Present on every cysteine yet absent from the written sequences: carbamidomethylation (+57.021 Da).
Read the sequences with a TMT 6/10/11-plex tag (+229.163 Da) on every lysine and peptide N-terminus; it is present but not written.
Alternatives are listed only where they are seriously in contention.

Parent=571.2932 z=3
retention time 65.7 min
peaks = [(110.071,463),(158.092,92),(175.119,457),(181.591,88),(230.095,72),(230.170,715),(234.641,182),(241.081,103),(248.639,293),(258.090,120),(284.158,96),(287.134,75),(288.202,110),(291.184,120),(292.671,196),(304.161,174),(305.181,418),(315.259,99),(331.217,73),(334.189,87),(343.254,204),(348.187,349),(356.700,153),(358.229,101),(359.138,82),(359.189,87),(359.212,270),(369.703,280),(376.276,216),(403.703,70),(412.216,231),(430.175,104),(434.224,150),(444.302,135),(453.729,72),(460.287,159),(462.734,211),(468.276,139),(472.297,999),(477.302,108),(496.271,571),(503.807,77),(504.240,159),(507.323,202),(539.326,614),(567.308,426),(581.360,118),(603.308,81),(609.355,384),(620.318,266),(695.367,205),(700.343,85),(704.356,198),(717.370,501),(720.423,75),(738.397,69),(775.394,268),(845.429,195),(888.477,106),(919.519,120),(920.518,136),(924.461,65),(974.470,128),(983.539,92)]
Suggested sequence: LEHEEGAPCTAIR
Posterior probability: 99%
Other contenders: none found
Elemental formula: C69[13C]4H119N20[15N]O24S | Calculated monoisotopic mass: 1710.8562 Da | Precursor error: +0.9 ppm | Bond coverage: 11 of 12 | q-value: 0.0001
Assigned peaks: {"472.30": "b2", "230.17": "tag ion", "717.37": "y6", "110.07": "imm. H", "175.12": "y1", "305.18": "b3++", "609.36": "b3", "369.70": "b4++", "620.32": "y5", "462.73": "b6++", "343.25": "b1", "845.43": "y8", "460.29": "y4", "434.22": "b5++", "444.30": "a2", "974.47": "y9", "258.09": "int PC", "581.36": "a3", "288.20": "y2", "430.18": "int APCT", "315.26": "a1", "158.09": "y1-NH3", "359.19": "y6++", "700.34": "y6-NH3", "359.14": "int PCT", "453.73": "b6-H2O++", "230.10": "int PC-CO", "738.40": "b4", "924.46": "b6"}
Another precursor seems to contribute: EHAQQLATVAEER [z=3] - y2 304.16, b2 496.27, y4 504.24, b3 567.31, y5 603.31, b4 695.37, y6 704.36, y7 775.39, y8 888.48

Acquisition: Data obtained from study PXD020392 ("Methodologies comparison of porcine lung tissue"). The sample is from Sus scrofa domesticus. Conditions of this sample: material: lung tissue; tmt mix: control and hydrogen sulfide inhalation lung samples; fraction: fraction 4. Peptides were produced with trypsin as the protease. Spectra were recorded on Orbitrap Fusion Lumos using HCD fragmentation.